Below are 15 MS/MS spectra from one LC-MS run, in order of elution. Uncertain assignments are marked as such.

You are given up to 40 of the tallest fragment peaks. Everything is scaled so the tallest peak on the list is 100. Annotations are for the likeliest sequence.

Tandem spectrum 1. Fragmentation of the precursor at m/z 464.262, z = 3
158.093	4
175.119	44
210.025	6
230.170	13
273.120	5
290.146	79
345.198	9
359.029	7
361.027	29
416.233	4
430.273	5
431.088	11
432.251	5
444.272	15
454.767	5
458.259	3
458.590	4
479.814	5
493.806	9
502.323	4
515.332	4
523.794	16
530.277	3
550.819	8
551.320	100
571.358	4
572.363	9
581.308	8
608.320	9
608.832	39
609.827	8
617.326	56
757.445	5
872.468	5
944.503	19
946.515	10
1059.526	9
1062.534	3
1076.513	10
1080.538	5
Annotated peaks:
551.320,b6++
290.146,y2
175.119,y1
608.832,b7++
523.794,y7++
444.272,b4++
230.170,intact tag
493.806,b5++
345.198,b1
572.363,internal K(+229.16)VD
273.120,y2-NH3
158.093,y1-NH3
416.233,b2
458.590,p-NH3+++
458.259,p-H2O+++
530.277,b3
Candidate sequences:
1. (+229.16)-DANK(+229.16)VDDR [firm, 98%]
Modified residues: a TMT 6/10/11-plex tag on the N-terminus and a TMT 6/10/11-plex tag on K4
Formula: C52[13C]8H101N15[15N]2O20

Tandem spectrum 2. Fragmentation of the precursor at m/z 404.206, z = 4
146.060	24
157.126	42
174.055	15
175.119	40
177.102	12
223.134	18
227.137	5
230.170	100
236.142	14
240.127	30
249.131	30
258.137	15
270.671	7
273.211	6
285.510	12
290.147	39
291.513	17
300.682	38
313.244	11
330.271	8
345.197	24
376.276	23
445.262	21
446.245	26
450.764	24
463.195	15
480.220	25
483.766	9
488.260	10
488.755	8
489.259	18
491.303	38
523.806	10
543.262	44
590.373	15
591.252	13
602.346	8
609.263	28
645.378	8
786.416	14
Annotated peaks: no ion series assigned
Candidate sequences: unassigned

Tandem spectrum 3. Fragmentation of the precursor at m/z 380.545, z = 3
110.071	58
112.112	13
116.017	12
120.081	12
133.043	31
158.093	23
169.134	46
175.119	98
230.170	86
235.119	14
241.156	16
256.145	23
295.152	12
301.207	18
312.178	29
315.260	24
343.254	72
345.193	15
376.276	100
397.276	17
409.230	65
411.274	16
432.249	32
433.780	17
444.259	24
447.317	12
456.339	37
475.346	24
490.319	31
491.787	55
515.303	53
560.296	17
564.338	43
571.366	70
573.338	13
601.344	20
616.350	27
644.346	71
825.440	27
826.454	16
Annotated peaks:
175.119,y1
230.170,intact tag
343.254,b1
571.366,b3
409.230,y3
110.071,immonium H
456.339,b2
133.043,immonium C(cam)
312.178,y2
315.260,a1
158.093,y1-NH3
295.152,y2-NH3
Candidate sequences:
1. (+229.16)-LIDC(+57.02)PHR [good, 90%]
Modified residues: a TMT 6/10/11-plex tag on the N-terminus and carbamidomethylation on C4
Formula: C46[13C]4H83N14[15N]O13S

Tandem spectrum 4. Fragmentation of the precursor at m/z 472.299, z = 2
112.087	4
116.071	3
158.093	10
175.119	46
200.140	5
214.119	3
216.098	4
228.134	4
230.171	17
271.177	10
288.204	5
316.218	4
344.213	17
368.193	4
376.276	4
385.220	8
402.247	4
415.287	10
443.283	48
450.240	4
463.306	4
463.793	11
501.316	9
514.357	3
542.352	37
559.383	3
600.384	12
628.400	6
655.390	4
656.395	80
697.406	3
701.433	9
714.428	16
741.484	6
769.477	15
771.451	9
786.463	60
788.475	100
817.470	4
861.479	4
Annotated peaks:
656.395,b5
443.283,b2
175.119,y1
230.171,intact tag
344.213,b1
769.477,b6
600.384,y6
415.287,a2
158.093,y1-NH3
271.177,y2-NH3
501.316,y5
628.400,a5
741.484,a6
288.204,y2
316.218,a1
112.087,immonium R-NH3
214.119,internal AAA
Candidate sequences:
1. (+229.16)-NVAAALR [tentative, 50%]

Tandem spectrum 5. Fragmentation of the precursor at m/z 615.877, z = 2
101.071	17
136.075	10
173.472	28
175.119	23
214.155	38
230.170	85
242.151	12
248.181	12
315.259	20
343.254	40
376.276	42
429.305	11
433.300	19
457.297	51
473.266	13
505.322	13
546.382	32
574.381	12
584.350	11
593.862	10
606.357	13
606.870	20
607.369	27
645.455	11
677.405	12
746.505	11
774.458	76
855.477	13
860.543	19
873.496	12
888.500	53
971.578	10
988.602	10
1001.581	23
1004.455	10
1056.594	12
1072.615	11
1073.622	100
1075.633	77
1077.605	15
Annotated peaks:
230.170,intact tag
774.458,y5
888.500,y6
457.297,b2
376.276,y1
343.254,b1
607.369,p-NH3++
606.870,p-H2O++
315.259,a1
855.477,b6
505.322,y2
677.405,y4
429.305,a2
Candidate sequences:
1. (+229.16)-LNPATEK(+229.16) [good, 85%]
2. (+229.16)-INPATEK(+229.16) [speculative, 5%]
I/L variants: identical fragment masses.
Modified residues: a TMT 6/10/11-plex tag on the N-terminus and a TMT 6/10/11-plex tag on K7
Formula: C49[13C]8H97N11[15N]2O16

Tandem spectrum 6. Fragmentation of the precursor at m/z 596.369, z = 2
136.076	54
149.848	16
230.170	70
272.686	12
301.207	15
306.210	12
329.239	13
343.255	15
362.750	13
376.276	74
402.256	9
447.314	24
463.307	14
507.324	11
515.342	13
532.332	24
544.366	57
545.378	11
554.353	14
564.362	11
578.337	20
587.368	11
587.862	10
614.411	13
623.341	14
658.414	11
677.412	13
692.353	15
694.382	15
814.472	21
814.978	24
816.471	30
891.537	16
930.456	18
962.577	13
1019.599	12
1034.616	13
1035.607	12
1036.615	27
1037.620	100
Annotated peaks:
376.276,y1
230.170,intact tag
816.471,b6
578.337,y3
891.537,y6
301.207,b1
614.411,b4
587.368,p-H2O++
587.862,p-NH3++
402.256,b2
Candidate sequences:
1. (+229.16)-ATVISDK(+229.16) [speculative, 35%]

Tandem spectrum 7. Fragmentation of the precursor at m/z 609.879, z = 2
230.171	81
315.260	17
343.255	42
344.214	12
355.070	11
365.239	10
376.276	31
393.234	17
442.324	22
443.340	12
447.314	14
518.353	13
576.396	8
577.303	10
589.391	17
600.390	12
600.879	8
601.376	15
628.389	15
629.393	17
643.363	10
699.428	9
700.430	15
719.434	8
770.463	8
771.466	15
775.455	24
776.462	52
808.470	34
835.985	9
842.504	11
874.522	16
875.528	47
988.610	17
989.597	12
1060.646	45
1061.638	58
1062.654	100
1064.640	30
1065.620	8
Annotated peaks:
230.171,intact tag
776.462,y5
875.528,y6
376.276,y1
344.214,b1
643.363,b4
576.396,y3
600.879,p-H2O++
Candidate sequences:
1. (+229.16)-NVAESLK(+229.16) [tentative, 50%]

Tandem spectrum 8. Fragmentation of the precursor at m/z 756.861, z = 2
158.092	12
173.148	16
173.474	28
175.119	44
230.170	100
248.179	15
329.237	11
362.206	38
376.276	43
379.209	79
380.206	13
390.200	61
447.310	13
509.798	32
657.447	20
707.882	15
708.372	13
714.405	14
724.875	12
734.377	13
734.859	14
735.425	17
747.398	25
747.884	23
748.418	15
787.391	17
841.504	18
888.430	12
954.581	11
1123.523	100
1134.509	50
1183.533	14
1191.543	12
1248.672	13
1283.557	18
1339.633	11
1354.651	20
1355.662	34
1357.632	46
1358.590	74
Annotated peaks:
230.170,intact tag
1123.523,y11
379.209,y3
390.200,b1
1134.509,b9
175.119,y1
362.206,a1
787.391,b6
888.430,b7
1191.543,b10
158.092,y1-NH3
Candidate sequences:
1. (+229.16)-C(+57.02)PAGTATMDGFR [good, 85%]
Modified residues: a TMT 6/10/11-plex tag on the N-terminus and carbamidomethylation on C1
Formula: C60[13C]4H102N17[15N]O20S2

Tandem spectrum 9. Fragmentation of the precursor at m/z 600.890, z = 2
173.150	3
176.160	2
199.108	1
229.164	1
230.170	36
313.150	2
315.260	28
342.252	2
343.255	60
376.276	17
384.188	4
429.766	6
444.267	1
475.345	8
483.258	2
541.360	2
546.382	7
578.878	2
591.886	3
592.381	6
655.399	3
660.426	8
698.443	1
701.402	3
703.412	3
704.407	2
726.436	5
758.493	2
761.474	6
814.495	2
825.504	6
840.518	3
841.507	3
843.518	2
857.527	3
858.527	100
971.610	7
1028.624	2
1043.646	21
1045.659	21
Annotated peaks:
858.527,y6
343.255,b1
230.170,intact tag
315.260,a1
376.276,y1
660.426,y4
475.345,y2
546.382,y3
592.381,p-NH3++
429.766,y6++
761.474,y5
825.504,b6
726.436,b5
384.188,internal PTNA
591.886,p-H2O++
655.399,b4
841.507,y6-NH3
840.518,y6-H2O
483.258,internal PTNAV
541.360,b3
313.150,internal PTN
698.443,a5
199.108,internal PT
Candidate sequences:
1. (+229.16)-LPTNAVK(+229.16) [good, 95%]
Modified residues: a TMT 6/10/11-plex tag on the N-terminus and a TMT 6/10/11-plex tag on K7
Formula: C49[13C]8H99N11[15N]2O14

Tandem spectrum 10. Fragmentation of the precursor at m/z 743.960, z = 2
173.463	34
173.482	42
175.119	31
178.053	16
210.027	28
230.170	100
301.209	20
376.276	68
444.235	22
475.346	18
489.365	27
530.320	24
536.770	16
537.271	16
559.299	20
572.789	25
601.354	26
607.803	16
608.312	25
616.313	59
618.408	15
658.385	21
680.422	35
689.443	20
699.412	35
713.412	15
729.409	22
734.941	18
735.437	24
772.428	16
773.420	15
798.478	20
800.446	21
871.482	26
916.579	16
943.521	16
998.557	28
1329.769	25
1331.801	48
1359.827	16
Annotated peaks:
376.276,y1
699.412,b5
998.557,b8
489.365,y2
735.437,p-NH3++
798.478,b6
689.443,y4
301.209,b1
734.941,p-H2O++
916.579,y6
618.408,y3
Candidate sequences:
1. (+229.16)-AAAQQVAELK(+229.16) [fair, 80%]

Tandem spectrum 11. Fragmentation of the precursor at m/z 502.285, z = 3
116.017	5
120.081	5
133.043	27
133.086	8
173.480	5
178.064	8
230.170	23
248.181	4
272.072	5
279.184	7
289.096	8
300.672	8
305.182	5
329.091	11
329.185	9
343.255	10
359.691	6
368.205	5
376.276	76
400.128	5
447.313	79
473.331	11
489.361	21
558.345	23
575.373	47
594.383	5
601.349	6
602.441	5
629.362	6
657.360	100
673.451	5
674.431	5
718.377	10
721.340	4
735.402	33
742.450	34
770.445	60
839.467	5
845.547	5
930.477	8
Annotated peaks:
657.360,b4
447.313,y2
376.276,y1
770.445,b5
575.373,y3
742.450,a5
735.402,y4
133.043,immonium C(cam)
558.345,y3-NH3
230.170,intact tag
343.255,b1
718.377,y4-NH3
930.477,b6
289.096,internal C(+57.02)Q
359.691,y4-NH3++
629.362,a4
368.205,y4++
Candidate sequences:
1. (+229.16)-LC(+57.02)PGLC(+57.02)QAK(+229.16) [good, 95%]
Modified residues: a TMT 6/10/11-plex tag on the N-terminus, carbamidomethylation on C2, carbamidomethylation on C6 and a TMT 6/10/11-plex tag on K9
Formula: C59[13C]8H115N15[15N]2O17S2

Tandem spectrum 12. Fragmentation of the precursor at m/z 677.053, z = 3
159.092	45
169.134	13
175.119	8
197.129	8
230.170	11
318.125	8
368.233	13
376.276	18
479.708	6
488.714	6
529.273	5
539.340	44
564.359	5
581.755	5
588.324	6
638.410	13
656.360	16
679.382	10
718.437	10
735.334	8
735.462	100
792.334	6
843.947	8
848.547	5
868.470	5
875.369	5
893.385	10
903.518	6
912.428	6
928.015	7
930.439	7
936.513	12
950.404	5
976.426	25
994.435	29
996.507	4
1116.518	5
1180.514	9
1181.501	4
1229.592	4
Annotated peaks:
656.360,y12++
230.170,intact tag
718.437,b4
175.119,y1
843.947,y15++
928.015,b15++
903.518,b6
868.470,y8-NH3
529.273,y5
996.507,y9-NH3
Candidate sequences:
1. (+229.16)-LLFDGQLQSIRPGAER [fair, 75%]

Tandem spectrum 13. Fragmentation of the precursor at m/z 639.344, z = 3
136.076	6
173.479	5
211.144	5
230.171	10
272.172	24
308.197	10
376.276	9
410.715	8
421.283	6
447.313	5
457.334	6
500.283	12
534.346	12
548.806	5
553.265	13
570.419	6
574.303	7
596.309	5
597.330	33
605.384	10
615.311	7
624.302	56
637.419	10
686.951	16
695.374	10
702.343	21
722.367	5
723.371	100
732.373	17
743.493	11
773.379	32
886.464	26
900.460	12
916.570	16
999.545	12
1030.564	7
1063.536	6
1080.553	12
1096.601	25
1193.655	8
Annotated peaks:
723.371,b4
624.302,b3
597.330,y11++
773.379,y7
886.464,y8
1096.601,y10
272.172,y2
702.343,y6
553.265,b2
999.545,y9
500.283,y4
695.374,a4
308.197,internal PPL
230.171,intact tag
1193.655,y11
615.311,y5
1030.564,b7
421.283,internal PPLL
136.076,immonium Y
548.806,y10++
596.309,a3
211.144,internal PL
Candidate sequences:
1. (+229.16)-C(+57.02)YAVPPLLASDVEPR [firm, 99%]
Modified residues: a TMT 6/10/11-plex tag on the N-terminus and carbamidomethylation on C1
Formula: C83[13C]4H139N20[15N]O25S

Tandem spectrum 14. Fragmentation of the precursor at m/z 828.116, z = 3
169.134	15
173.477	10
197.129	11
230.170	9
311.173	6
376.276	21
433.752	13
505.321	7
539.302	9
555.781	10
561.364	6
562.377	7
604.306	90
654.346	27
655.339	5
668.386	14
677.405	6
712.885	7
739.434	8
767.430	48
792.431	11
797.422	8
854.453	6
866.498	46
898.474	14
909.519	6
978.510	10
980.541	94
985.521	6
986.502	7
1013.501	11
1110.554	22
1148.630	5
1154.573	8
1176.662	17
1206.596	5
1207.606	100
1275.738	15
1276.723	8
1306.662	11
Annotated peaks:
1207.606,y8
980.541,b6
604.306,y8++
767.430,b4
866.498,b5
654.346,b3
1110.554,y7
376.276,y1
1176.662,b8
169.134,internal PV-CO
1275.738,b9
898.474,y5
668.386,y3
1013.501,y6
197.129,internal PV
555.781,y7++
230.170,intact tag
797.422,y4
739.434,a4
505.321,y2
311.173,internal VNP
Candidate sequences:
1. (+229.16)-FYNLVNPVVPPDTEYEK(+229.16) [firm, 99%]
Modified residues: a TMT 6/10/11-plex tag on the N-terminus and a TMT 6/10/11-plex tag on K17
Formula: C111[13C]8H178N22[15N]2O33

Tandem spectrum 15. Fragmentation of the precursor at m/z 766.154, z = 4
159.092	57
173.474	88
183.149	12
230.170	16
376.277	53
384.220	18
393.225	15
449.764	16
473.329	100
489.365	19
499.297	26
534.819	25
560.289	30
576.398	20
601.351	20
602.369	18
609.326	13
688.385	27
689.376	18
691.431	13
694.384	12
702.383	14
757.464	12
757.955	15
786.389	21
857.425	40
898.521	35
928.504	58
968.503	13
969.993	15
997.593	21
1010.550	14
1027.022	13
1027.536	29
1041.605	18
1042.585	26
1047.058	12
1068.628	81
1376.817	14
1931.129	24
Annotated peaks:
376.277,y1
857.425,b6
560.289,b3
1027.536,b8
786.389,b5
576.398,y3
489.365,y2
230.170,intact tag
969.993,b16++
1010.550,y7
691.431,y4
968.503,y15++
Candidate sequences:
1. (+229.16)-TNDPEALGVAETVQHFITAM(+15.99)DSLK(+229.16) [good, 90%]
Modified residues: a TMT 6/10/11-plex tag on the N-terminus, oxidation on M20 and a TMT 6/10/11-plex tag on K24
Formula: C128[13C]8H219N31[15N]2O44S

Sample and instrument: The sample is from Chlamydomonas reinhardtii. Cells grown in TAP or nitrogen-free TAP under continuous light at 25 °C; extracellular vesicles isolated from culture medium and proteins analysed by LC-MS/MS on an Orbitrap Fusion. Sample details: material: extracellular vesicles from culture medium. Proteolytic enzyme: trypsin. Mass spectrometer: Orbitrap Fusion. Fragmentation method: HCD.